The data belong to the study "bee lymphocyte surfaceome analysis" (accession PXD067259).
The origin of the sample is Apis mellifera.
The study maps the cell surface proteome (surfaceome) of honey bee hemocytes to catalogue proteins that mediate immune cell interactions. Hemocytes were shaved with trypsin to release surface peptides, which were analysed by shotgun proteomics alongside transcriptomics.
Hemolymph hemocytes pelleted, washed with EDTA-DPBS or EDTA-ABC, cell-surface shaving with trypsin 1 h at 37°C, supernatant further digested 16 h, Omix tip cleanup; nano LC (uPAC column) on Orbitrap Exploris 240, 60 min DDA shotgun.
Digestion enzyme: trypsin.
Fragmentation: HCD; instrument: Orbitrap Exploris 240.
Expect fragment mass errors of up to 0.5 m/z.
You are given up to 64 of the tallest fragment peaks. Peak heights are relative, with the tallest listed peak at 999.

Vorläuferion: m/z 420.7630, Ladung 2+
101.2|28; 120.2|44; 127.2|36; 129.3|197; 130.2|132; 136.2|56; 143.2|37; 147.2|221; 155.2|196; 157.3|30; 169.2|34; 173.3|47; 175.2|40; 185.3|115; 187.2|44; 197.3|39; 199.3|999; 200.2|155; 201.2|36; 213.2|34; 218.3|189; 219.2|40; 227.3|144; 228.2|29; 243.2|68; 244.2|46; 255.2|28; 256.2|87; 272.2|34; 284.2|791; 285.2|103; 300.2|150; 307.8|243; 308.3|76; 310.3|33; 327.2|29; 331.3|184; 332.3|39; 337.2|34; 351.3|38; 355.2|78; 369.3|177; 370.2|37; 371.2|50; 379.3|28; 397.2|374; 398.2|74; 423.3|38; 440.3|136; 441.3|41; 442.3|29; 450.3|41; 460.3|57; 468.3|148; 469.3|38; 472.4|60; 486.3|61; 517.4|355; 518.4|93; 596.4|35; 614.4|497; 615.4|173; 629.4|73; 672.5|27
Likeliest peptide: LLQEIPK (30%) or ILQEIPK (30%)
These differ only by I and L, which have the same mass.
Measured neutral mass: 839.511 Da
Fragment matches (best match):
y1-H2O	129.3
y1	147.2
a2	199.3
b2	227.3
y5++	307.8
b3-H2O	337.2
b3	355.2
y4-H2O	468.3
y4	486.3
y5-H2O	596.4
y5	614.4
y5 isotope	615.4